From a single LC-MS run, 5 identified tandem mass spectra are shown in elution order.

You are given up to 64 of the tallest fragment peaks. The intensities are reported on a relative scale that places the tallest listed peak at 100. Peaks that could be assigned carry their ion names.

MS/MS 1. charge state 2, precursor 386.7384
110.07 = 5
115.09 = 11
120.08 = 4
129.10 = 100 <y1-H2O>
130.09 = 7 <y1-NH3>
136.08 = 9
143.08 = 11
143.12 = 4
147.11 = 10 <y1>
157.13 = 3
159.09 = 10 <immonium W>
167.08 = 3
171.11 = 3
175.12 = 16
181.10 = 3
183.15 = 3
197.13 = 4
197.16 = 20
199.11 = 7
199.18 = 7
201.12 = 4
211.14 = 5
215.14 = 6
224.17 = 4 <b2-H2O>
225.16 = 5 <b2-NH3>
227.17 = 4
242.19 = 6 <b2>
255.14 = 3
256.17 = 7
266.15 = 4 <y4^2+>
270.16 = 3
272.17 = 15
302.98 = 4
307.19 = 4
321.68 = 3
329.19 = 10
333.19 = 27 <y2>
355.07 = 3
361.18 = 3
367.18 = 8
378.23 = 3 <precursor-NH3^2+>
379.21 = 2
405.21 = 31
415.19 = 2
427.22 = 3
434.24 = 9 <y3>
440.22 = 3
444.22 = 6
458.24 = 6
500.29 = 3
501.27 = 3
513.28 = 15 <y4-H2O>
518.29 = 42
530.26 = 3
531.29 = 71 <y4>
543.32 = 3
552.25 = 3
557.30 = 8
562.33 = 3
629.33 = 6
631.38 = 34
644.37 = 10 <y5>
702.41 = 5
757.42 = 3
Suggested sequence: KIPTWK
Probability: 98%
Formula: C38H61N9O8; Bond coverage: 5 of 5; Species: Homo sapiens

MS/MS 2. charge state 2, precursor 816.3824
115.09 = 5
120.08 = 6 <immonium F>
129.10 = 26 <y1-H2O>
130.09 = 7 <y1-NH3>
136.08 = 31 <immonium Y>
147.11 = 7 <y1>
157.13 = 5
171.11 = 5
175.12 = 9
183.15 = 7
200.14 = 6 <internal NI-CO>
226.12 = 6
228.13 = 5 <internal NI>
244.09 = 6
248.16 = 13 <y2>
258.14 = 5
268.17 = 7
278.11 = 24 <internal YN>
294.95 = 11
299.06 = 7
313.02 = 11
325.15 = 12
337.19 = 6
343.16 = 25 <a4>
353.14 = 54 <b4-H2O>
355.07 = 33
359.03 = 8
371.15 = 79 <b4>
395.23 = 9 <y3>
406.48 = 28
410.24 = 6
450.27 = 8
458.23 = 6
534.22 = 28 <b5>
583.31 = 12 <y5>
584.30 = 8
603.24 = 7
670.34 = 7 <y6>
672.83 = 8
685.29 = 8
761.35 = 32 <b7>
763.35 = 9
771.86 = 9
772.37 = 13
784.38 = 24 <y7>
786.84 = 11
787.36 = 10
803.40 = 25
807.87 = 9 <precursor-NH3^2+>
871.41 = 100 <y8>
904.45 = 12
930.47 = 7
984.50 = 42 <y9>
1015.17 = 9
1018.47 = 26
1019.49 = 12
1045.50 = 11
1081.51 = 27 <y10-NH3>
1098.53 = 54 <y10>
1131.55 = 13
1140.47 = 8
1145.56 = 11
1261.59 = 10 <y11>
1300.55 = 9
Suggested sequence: [Gln->pyro-Glu]-QTSAYNISNSSTFTK
Probability: 99%
Formula: C70H106N18O27; Bond coverage: 10 of 14; Species: Homo sapiens

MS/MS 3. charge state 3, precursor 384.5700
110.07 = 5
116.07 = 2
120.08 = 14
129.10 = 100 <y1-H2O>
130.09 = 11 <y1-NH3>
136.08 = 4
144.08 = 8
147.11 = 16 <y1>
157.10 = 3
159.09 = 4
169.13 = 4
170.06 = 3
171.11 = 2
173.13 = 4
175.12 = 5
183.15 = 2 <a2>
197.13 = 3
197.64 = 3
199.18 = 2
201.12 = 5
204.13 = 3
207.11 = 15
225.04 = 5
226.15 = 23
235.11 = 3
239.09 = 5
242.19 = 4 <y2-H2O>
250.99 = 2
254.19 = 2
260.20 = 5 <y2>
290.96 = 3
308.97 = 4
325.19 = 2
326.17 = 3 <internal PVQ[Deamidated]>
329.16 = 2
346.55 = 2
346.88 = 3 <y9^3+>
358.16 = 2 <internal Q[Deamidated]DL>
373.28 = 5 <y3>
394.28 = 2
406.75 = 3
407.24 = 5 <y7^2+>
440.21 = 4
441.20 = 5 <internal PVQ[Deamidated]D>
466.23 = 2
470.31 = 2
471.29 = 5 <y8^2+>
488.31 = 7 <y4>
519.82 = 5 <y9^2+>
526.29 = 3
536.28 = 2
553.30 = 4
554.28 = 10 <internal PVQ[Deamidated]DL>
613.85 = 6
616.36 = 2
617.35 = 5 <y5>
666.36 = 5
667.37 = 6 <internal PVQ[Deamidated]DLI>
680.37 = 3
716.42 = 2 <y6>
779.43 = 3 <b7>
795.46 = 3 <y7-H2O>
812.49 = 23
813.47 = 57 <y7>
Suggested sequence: LPKPVQ[Deamidated]DLIK
Probability: 90%
Formula: C54H94N12O15; Bond coverage: 9 of 9; Species: Homo sapiens

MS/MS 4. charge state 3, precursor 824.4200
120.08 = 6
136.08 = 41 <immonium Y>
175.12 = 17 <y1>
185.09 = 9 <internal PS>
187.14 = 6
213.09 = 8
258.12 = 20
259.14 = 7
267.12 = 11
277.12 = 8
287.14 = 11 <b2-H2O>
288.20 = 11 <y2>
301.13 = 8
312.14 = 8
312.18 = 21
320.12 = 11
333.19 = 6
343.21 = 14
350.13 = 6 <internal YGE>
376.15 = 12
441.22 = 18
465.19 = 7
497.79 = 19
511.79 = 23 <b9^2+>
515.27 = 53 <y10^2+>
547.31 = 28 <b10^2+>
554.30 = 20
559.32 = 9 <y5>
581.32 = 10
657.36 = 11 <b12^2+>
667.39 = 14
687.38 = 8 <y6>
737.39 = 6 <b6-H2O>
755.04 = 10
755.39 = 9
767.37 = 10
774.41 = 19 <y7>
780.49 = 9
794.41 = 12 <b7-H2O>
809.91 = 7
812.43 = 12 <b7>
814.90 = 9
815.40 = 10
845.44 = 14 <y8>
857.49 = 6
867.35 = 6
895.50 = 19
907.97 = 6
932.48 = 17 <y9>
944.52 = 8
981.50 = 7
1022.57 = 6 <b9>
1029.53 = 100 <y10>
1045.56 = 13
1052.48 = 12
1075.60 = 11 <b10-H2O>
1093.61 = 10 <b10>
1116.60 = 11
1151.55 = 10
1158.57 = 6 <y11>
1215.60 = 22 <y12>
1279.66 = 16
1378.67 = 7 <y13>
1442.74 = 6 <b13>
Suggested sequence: [Acetyl]-YVIHTVGPIAYGEPSASQAAELR
Probability: 99%
Formula: C111H171N29O35; Bond coverage: 13 of 22; Species: Homo sapiens

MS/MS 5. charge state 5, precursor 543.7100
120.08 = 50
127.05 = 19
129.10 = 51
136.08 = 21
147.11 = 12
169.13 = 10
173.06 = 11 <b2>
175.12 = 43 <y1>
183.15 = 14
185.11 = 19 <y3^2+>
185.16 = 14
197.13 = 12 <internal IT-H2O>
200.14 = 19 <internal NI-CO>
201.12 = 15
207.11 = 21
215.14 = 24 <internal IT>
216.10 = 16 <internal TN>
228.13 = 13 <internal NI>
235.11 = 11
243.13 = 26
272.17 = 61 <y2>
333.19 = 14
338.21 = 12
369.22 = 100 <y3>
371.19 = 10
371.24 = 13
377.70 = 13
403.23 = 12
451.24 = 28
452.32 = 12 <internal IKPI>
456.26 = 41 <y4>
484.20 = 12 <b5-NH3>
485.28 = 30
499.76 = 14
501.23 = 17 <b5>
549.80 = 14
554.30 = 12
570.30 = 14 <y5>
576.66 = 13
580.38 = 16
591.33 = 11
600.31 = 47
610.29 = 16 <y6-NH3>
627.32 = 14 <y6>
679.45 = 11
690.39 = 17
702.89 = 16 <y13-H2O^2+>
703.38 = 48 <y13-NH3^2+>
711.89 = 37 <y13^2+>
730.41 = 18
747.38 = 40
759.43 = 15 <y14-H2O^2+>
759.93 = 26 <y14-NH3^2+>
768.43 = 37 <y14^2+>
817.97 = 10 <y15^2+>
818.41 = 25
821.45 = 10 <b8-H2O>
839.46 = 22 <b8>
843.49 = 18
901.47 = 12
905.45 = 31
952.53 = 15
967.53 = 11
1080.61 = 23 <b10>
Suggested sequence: GDTNIKPILQVINIRPITTGNSPPR
Probability: 99%
Formula: C119H204N36O36; Bond coverage: 12 of 24; Species: Homo sapiens

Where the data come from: Derived from Homo sapiens. Proteins were subjected to digestion with trypsin. Tandem mass spectra were obtained by HCD.